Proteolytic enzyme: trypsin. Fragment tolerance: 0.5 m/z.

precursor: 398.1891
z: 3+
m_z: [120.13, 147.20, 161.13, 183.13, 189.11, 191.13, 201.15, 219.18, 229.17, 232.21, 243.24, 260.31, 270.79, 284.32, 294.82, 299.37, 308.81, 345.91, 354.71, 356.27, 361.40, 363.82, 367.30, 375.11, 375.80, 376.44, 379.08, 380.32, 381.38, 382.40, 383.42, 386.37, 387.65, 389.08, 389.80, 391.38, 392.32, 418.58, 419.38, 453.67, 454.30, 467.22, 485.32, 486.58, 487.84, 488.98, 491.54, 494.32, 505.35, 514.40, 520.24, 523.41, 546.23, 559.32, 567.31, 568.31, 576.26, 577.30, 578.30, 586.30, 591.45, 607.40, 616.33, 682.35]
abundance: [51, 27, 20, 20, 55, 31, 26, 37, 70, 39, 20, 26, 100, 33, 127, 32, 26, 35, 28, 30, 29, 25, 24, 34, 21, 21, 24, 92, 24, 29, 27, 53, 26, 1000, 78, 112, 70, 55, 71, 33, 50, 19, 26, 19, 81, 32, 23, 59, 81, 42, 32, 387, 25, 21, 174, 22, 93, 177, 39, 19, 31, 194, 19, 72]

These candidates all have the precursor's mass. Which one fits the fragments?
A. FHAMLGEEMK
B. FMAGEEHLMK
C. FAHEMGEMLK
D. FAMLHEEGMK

FAHEMGEMLK, option C. Counting the matched b and y ions gives 5 for A, 3 for B, 16 for C and 5 for D.

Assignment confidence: 99%
Peak assignments:
147.20,y1
191.13,a2
219.18,b2
260.31,y2
356.27,b3
391.38,y3
485.32,b4
487.84,y8^2
520.24,y4
523.41,y9^2
577.30,y5
578.30,y5+i
616.33,b5